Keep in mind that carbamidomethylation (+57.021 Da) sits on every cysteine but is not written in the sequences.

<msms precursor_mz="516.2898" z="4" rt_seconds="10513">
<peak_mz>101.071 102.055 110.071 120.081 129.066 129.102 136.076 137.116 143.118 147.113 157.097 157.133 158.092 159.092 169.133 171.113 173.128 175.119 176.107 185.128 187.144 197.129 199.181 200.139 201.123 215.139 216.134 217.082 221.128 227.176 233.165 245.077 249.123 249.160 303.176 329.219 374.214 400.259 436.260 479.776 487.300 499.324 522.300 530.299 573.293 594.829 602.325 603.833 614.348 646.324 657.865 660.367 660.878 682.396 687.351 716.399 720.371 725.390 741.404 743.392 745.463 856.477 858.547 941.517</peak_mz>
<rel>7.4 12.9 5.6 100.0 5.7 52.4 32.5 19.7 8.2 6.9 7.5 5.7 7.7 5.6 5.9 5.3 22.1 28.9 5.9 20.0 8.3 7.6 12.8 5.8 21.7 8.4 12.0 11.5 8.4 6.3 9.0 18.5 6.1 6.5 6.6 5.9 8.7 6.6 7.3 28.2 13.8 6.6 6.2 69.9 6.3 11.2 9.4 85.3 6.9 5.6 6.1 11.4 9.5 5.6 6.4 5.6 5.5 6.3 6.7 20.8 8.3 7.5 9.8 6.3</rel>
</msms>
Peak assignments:
y(1)	175.119
y(3)	303.176
y(4)	374.214
y(5)	487.300
y(6)	602.325
y(8) 2+	436.260
y(9) 2+	479.776
y(10) 2+	530.299
y(11) 2+	603.833
b(2)	216.134
b(3)	329.219
b(4)	400.259
b(5)	499.324
b(6)	614.348
b(7)	743.392
b(8)	856.477
y(1)-NH3	158.092
y(7)-NH3	741.404
y(9)-NH3	941.517
y(11)-H2O 2+	594.829
b(7)-H2O	725.390
int. AG-CO	101.071
int. AG	129.066
int. AV-CO	143.118
int. IA-CO	157.133
int. AV	171.113
int. SL-CO	173.128
int. IA	185.128
int. SL	201.123
int. DE-CO	217.082
int. FT-CO	221.128
int. DE	245.077
int. FT	249.123
E immonium	102.055
F immonium	120.081
Candidate: SKIAVDELFTSLRDIAGAR
Est. probability: 0.99
PTMs: none
Precursor error: +4.0 ppm
Explained intensity: 68%
Bond coverage: 15 of 18
Neutral mass: 2061.130 Da
Order not fixed by the main ion series: S1-K2, L12-R13, G17-A18

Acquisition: The biological source of the sample is Homo sapiens. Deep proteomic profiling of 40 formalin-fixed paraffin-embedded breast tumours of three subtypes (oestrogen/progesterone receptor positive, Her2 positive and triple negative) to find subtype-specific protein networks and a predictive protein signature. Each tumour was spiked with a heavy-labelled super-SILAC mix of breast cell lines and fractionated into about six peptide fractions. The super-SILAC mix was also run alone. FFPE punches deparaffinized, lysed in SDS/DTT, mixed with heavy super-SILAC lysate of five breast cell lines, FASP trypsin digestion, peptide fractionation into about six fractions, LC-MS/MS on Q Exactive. Experimental condition: material: breast tumour tissue (FFPE) spiked with super-SILAC mix. The digesting enzyme was trypsin. Peptide fragmentation: HCD.